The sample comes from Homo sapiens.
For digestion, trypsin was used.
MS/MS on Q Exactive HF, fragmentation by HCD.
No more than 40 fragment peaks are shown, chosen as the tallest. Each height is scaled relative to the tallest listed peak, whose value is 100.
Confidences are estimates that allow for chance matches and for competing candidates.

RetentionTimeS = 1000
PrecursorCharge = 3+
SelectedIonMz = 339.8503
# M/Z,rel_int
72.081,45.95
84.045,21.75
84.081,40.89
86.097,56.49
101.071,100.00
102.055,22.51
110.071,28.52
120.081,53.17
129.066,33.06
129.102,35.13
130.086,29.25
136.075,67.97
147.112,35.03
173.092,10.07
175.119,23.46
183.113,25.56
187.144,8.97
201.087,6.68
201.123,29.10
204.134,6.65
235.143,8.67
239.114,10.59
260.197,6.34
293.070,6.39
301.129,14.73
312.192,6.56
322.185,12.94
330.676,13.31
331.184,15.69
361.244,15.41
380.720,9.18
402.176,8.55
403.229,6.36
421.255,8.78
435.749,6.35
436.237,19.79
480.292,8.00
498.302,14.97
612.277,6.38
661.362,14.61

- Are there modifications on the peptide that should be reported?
  Negative.

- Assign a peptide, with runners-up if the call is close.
  GAEVYHTLK (0.99)

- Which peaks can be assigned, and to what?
  72.081 is imm(V); 84.045 is imm(E-H2O); 84.081 is imm(K-NH3); 86.097 is imm(L/I); 101.071 is a2; 102.055 is imm(E); 110.071 is imm(H); 129.066 is b2; 129.102 is y1-H2O; 130.086 is y1-NH3; 136.075 is imm(Y); 147.112 is y1; 173.092 is int. AE-CO; 201.087 is int. AE; 239.114 is int. HT; 260.197 is y2; 301.129 is int. YH; 331.184 is y5++; 361.244 is y3; 380.720 is y6++; 402.176 is int. YHT; 436.237 is y7-H2O++; 480.292 is y4-H2O; 498.302 is y4; 661.362 is y5

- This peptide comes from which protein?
  Gamma-enolase (ENO2, P09104), residues 185 to 193.